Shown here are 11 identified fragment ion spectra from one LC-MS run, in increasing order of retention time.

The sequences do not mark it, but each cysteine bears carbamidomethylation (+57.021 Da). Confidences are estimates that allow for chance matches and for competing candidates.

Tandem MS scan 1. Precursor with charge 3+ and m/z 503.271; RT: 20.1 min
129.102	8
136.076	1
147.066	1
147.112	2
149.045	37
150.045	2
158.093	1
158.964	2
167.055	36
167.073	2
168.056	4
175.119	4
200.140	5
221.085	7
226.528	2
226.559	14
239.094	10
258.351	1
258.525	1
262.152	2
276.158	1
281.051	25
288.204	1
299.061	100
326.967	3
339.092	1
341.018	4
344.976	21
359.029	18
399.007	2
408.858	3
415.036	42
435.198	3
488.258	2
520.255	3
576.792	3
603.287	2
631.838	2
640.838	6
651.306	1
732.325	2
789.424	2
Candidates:
#1 NIKLGIHEDAQNR (prob. 0.90)
Share of listed intensity explained: 8% | Bond coverage: 8 of 12 | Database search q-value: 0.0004 | Order not fixed by the main ion series: N1-I2, G5-I6, A10-N12
Assigned peaks: y1-NH3 = 158.093, y1 = 175.119, a2 = 200.140, y7(2+) = 435.198, y4 = 488.258, y9(2+) = 520.255, y10(2+) = 576.792, y5 = 603.287, y11-H2O(2+) = 631.838, y11(2+) = 640.838, y6 = 732.325

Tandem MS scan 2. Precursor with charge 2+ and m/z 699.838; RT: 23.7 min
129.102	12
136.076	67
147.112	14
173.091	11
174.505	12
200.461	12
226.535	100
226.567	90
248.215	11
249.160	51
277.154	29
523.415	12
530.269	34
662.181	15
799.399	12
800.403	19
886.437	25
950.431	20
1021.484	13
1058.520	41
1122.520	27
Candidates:
#1 YLTASSM[Oxidation]VSGNPR (prob. 0.90)
Share of listed intensity explained: 49% | Bond coverage: 4 of 12 | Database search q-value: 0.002 | Order not fixed by the main ion series: Y1-L2, S5-V8, S9-R13
Assigned peaks: imm(Y) = 136.076, a2 = 249.160, b2 = 277.154, y5 = 530.269, y9-CH4SO = 886.437, y9 = 950.431, y10 = 1021.484, y11-CH4SO = 1058.520, y11 = 1122.520

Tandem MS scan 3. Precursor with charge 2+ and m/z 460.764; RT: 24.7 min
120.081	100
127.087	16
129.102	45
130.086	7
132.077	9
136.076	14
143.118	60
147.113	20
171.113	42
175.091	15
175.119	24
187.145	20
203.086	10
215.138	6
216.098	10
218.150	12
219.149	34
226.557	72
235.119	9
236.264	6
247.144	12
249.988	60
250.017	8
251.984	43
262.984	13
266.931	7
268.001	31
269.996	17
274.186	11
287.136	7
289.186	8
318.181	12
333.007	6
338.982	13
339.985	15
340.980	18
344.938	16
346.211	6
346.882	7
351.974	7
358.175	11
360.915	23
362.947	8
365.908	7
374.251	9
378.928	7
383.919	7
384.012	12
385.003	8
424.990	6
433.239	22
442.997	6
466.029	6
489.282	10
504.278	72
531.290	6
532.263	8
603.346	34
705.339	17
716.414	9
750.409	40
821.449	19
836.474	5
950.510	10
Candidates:
#1 VAFVASGAAK (prob. 0.99)
Share of listed intensity explained: 43% | Bond coverage: 9 of 9 | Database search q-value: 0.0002 | Order not fixed by the main ion series: none
Assigned peaks: imm(F) = 120.081, y1-H2O = 129.102, y1-NH3 = 130.086, a2 = 143.118, y1 = 147.113, b2 = 171.113, ASG internal = 216.098, y2 = 218.150, ASGA internal = 287.136, y3 = 289.186, b3 = 318.181, y4 = 346.211, y5 = 433.239, y6 = 504.278, y7 = 603.346, y8 = 750.409, y9 = 821.449

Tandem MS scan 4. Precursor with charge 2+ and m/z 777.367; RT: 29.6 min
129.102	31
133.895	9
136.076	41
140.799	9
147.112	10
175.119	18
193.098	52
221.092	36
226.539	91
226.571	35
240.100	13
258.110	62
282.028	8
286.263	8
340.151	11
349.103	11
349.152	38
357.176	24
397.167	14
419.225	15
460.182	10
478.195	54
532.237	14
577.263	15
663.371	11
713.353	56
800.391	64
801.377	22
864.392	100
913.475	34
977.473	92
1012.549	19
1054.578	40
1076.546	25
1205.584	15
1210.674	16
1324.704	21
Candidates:
#1 GYQEVISPNM[Oxidation]SNAK (prob. 0.99)
Share of listed intensity explained: 66% | Bond coverage: 7 of 13 | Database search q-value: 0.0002 | Order not fixed by the main ion series: G1-Y2, S7-M10, S11-A13
Assigned peaks: y1-H2O = 129.102, imm(Y) = 136.076, y1 = 147.112, a2 = 193.098, b2 = 221.092, QE-H2O internal = 240.100, QE internal = 258.110, b3 = 349.152, QEV internal = 357.176, y4 = 419.225, b4-H2O = 460.182, b4 = 478.195, b5 = 577.263, y8-CH4SO = 800.391, y8 = 864.392, y9-CH4SO = 913.475, y9 = 977.473, y10-CH4SO = 1012.549, y10 = 1076.546, y11 = 1205.584

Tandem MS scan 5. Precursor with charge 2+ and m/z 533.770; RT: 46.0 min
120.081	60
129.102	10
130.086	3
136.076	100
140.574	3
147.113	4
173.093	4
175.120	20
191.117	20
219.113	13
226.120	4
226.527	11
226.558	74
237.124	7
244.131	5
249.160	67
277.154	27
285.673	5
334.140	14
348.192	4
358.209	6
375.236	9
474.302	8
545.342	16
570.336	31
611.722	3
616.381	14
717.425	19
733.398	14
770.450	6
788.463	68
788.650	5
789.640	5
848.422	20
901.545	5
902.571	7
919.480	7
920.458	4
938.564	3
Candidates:
#1 FADYPQLGR (prob. 0.99)
Share of listed intensity explained: 47% | Bond coverage: 4 of 8 | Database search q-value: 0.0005 | Order not fixed by the main ion series: F1-A2, P5-G8
Assigned peaks: imm(F) = 120.081, imm(Y) = 136.076, y1 = 175.120, a2 = 191.117, b2 = 219.113, PQ internal = 226.120, y5-NH3(2+) = 277.154, y5(2+) = 285.673, b3 = 334.140, y5 = 570.336, y6 = 733.398, y7 = 848.422
Likely co-fragmented peptide: YLATAAVLSR/2 at m/z 532.81, with b3 = 348.192, y3 = 375.236, y4 = 474.302, y5 = 545.342, y6 = 616.381, y7 = 717.425, y8 = 788.463, y9 = 901.545

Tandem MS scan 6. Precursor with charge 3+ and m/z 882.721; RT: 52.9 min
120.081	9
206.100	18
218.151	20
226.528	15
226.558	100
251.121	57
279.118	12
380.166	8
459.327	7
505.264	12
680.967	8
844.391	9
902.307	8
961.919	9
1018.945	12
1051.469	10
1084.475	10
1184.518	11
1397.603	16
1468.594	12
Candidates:
#1 MFTTEVQFGHAGSMANSDTETADAK (prob. 0.90)
Share of listed intensity explained: 49% | Bond coverage: 8 of 24 | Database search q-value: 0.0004 | Order not fixed by the main ion series: M1-F2, T4-E5, V6-H10, G12-A15, N16-E20, T21-D23, A24-K25
Assigned peaks: imm(F) = 120.081, y2 = 218.151, a2 = 251.121, b2 = 279.118, b3 = 380.166, y5 = 505.264, y20(2+) = 1018.945, y10 = 1051.469, y23(2+) = 1184.518, y14 = 1397.603, y15 = 1468.594

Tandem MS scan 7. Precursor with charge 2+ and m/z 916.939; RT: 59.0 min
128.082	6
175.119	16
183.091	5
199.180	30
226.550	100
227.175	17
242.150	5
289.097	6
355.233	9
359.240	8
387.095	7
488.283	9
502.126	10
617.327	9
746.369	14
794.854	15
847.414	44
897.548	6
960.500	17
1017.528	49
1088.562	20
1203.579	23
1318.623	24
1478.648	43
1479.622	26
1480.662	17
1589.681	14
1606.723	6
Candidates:
#1 LLQCDDAGLTEEEALR (prob. 0.99)
Share of listed intensity explained: 68% | Bond coverage: 13 of 15 | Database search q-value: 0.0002 | Order not fixed by the main ion series: A14-L15
Assigned peaks: y1 = 175.119, a2 = 199.180, b2 = 227.175, LQ internal = 242.150, QC internal = 289.097, b3 = 355.233, y3 = 359.240, y4 = 488.283, y5 = 617.327, y6 = 746.369, y14-H2O(2+) = 794.854, y7 = 847.414, y8 = 960.500, y9 = 1017.528, y10 = 1088.562, y11 = 1203.579, y12 = 1318.623, y13 = 1478.648, y14-NH3 = 1589.681, y14 = 1606.723

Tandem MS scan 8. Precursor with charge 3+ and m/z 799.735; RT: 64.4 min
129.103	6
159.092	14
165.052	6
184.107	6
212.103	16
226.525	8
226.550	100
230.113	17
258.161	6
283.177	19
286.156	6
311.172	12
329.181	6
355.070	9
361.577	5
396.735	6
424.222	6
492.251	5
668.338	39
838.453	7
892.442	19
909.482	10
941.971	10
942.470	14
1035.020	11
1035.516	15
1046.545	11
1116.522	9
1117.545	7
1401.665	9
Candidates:
#1 AGTVWVNCVNHLHAAVPFGGYK (prob. 0.90)
Share of listed intensity explained: 56% | Bond coverage: 9 of 21 | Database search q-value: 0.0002 | Order not fixed by the main ion series: A1-T3, N7-L12, A15-V16, P17-F18, G19-K22
Assigned peaks: y1-H2O = 129.103, imm(W) = 159.092, b3-H2O = 212.103, b3 = 230.113, VW-CO internal = 258.161, VW internal = 286.156, b4-H2O = 311.172, b4 = 329.181, y4 = 424.222, y6 = 668.338, y8 = 838.453, y16(2+) = 892.442, y9 = 909.482, y17(2+) = 941.971, y17(2+)+i = 942.470, y18(2+) = 1035.020, b20-H2O(2+) = 1035.516, y10 = 1046.545, b21-NH3(2+) = 1117.545

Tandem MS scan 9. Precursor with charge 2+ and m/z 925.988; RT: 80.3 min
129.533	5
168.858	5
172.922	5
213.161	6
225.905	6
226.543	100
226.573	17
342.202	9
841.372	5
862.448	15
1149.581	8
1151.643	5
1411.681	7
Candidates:
#1 LVEVNFTSVPSSMTLAR (prob. 0.90)
Share of listed intensity explained: 20% | Bond coverage: 4 of 16 | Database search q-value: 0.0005 | Order not fixed by the main ion series: L1-V2, V4-F6, T7-V9, P10-R17
Assigned peaks: b2 = 213.161, b3 = 342.202, y8 = 862.448, y11 = 1149.581

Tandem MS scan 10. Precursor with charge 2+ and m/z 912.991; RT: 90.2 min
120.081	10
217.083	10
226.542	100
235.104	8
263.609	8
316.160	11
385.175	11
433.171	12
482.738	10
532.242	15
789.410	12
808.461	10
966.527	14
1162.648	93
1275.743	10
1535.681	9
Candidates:
#1 TDVSFIPVSAYTGLNLK (prob. 0.90)
Share of listed intensity explained: 51% | Bond coverage: 5 of 16 | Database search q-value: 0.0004 | Order not fixed by the main ion series: T1-D2, V3-F5, P7-V8, S9-A10, Y11-K17
Assigned peaks: imm(F) = 120.081, b2 = 217.083, b4-H2O = 385.175, b5-H2O = 532.242, y7 = 808.461, y9 = 966.527, y11 = 1162.648, y12 = 1275.743

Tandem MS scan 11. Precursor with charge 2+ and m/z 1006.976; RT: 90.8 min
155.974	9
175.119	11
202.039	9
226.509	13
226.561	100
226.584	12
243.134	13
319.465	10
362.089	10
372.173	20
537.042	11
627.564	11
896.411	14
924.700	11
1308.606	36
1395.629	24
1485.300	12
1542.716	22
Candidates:
#1 ELEVFSPLSDGDFTVSDR (prob. 0.90)
Share of listed intensity explained: 40% | Bond coverage: 7 of 17 | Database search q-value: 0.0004 | Order not fixed by the main ion series: E1-L2, P7-D10, G11-D17
Assigned peaks: y1 = 175.119, b2 = 243.134, b3 = 372.173, y8 = 896.411, y12 = 1308.606, y13 = 1395.629, y14 = 1542.716

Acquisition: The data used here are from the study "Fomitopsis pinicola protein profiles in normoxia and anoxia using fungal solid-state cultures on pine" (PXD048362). Taxon: Fomitopsis pinicola. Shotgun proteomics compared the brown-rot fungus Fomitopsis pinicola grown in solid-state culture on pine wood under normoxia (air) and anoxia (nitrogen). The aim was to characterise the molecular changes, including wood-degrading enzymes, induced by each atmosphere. Digestion: trypsin. The mass spectrometer used for acquisition was Orbitrap Exploris 480.